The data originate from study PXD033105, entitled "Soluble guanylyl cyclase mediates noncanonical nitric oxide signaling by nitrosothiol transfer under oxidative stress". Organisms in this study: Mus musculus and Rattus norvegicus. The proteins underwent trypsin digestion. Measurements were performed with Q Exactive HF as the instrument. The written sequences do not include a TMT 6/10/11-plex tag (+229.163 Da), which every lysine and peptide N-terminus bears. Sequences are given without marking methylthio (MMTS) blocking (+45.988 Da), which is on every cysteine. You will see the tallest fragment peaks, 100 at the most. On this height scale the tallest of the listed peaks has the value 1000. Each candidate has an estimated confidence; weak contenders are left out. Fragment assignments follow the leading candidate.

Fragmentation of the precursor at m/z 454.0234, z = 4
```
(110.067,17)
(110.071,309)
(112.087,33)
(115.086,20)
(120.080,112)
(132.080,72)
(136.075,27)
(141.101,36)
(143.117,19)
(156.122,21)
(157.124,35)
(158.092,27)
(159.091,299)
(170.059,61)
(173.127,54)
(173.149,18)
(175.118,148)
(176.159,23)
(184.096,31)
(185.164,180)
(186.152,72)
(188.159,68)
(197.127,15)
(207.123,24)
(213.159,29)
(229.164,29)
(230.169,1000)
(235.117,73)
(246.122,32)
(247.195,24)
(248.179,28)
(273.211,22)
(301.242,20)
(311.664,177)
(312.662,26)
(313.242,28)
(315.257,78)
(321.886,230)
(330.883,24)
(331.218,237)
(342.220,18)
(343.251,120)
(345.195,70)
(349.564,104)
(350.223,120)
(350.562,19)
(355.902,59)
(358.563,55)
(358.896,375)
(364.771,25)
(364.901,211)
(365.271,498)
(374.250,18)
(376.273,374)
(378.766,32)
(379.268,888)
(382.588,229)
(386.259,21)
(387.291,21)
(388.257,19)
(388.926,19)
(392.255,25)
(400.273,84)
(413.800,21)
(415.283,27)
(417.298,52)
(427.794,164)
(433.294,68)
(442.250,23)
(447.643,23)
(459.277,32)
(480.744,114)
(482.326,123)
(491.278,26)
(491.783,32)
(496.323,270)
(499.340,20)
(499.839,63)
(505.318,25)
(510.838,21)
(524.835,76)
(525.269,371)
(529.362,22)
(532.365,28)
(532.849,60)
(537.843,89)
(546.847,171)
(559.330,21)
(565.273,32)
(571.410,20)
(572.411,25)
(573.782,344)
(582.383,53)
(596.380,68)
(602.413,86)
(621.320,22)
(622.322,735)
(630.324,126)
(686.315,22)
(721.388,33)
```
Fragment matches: 110.071 [H immonium] | 197.127 [int VP] | 207.123 [int PH-CO] | 230.169 [whole tag] | 235.117 [int PH] | 311.664 [y3(2+)] | 315.257 [a1] | 331.218 [b5(3+)] | 343.251 [b1] | 364.901 [b6(3+)] | 376.273 [y1] | 379.268 [b3(2+)] | 387.291 [int GK-CO] | 400.273 [b2] | 415.283 [int GK] | 427.794 [b4(2+)] | 496.323 [b5(2+)] | 525.269 [y2] | 537.843 [b6-H2O(2+)] | 546.847 [b6(2+)] | 596.380 [b7(2+)] | 622.322 [y3] | 721.388 [y4]
Call: IGKPHTVPCK, probability 0.99
Mods: only the fixed ones; Elemental formula: C73[13C]12H144N17[15N]3O18S2; Calculated monoisotopic mass: 1812.0723 Da; Precursor mass error: -4.3 ppm; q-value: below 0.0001